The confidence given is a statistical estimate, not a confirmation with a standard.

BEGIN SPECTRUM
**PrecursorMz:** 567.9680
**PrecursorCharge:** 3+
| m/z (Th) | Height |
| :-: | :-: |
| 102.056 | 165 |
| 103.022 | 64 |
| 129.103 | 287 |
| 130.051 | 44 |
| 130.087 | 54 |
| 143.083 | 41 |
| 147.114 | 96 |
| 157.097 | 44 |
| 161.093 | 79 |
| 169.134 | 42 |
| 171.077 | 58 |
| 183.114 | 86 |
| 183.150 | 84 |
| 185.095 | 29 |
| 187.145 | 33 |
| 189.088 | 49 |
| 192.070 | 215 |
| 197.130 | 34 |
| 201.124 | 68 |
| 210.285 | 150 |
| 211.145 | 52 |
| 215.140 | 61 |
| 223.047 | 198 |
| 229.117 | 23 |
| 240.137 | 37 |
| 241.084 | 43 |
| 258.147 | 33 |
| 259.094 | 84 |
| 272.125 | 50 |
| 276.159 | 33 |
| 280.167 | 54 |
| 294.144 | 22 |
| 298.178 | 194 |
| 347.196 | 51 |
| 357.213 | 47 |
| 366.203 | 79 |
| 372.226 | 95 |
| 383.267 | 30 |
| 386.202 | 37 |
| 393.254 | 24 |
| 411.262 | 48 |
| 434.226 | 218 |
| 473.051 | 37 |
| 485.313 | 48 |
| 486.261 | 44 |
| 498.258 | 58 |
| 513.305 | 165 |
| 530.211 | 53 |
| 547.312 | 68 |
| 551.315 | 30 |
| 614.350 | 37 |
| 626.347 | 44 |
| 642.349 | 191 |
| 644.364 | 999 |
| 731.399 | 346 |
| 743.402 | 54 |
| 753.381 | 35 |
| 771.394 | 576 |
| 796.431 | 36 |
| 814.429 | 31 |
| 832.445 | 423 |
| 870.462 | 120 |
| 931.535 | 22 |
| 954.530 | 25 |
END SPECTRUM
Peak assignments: 147.114 is y1 +K; 276.159 is y2 +E; 347.196 is y3 +A; 434.226 is y4 +S; 547.312 is y5 +L; 644.364 is y6 +P; 731.399 is y7 +S; 366.203 is y7(2+); 832.445 is y8 +T; 357.213 is b3 +KID; 513.305 is b5 +GV; 642.349 is b6 +E; 771.394 is b7 +E; 386.202 is b7(2+); 870.462 is b8 +V; 486.261 is b9(2+) +T; 129.103 is y1-H2O; 130.087 is y1-NH3; 258.147 is y2-H2O; 626.347 is y6-H2O; 814.429 is y8-H2O; 753.381 is b7-H2O; 485.313 is a5; 614.350 is a6; 743.402 is a7; 157.097 is internal GV; 161.093 is internal TS-CO; 171.077 is internal TS-H2O; 183.114 is internal VT-H2O; 183.150 is internal PL-CO; 185.095 is internal SP; 189.088 is internal TS; 201.124 is internal VT; 211.145 is internal PL; 241.084 is internal EE-H2O; 259.094 is internal EE; 272.125 is internal DGV; 280.167 is internal SPL-H2O; 298.178 is internal SPL; 498.258 is internal PLSAE; 102.056 is Imm-E
Proposed peptide: KIDGVEEVTSPLSAEK - secure
Modified residues: none | Formula: C73H124N18O28 | Source protein: Putative membrane protein YdgH (ydgH, P96706) | Location: 91-106 | Taxon: Bacillus subtilis | Order taken from the database: K1-D3, G4-V5

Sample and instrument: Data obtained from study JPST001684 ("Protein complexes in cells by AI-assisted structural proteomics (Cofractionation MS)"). Taxon: Bacillus subtilis subsp. subtilis str. 168. The protease here was trypsin. Instrument = Q Exactive.